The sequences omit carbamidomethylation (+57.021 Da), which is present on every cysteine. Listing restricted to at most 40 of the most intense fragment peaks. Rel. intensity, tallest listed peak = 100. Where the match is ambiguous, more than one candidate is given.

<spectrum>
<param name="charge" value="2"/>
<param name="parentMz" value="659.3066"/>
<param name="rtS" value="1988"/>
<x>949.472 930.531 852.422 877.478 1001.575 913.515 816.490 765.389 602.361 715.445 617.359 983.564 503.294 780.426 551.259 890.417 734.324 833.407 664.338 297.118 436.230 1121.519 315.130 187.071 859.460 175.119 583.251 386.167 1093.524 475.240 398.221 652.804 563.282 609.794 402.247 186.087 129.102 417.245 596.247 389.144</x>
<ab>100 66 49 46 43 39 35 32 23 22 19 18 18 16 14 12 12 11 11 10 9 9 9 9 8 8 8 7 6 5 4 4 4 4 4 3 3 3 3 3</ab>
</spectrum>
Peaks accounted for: 175.119 = y(1); 436.230 = y(3); 551.259 = y(4); 664.338 = y(5); 765.389 = y(6); 852.422 = y(7); 949.472 = y(8); 475.240 = y(8)++
ID: (pyro)-QAGEPSTLDNFR
Confidence in the match: firm, 99%
Alternative assignments: n/a
Elemental formula: C56H84N16O21
Mass error: -0.8 ppm
Intensity explained: 32%
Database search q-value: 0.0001
Protein: Chalcone-flavonone isomerase family protein (CHLRE_01g007600v5, A0A2K3E5A4)
Location: 176-187
Organism: Chlamydomonas reinhardtii
Order not fixed by the main ion series: Q1-E4, N10-F11

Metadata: Sample origin: Chlamydomonas reinhardtii. Conditions of this sample: material: cells, membrane-enriched pellet; treatment: control (UV-B blocked); time: 16 h; medium: High Salt Medium. Peptides were produced with trypsin as the protease. The mass spectrometer used for acquisition was Q Exactive HF.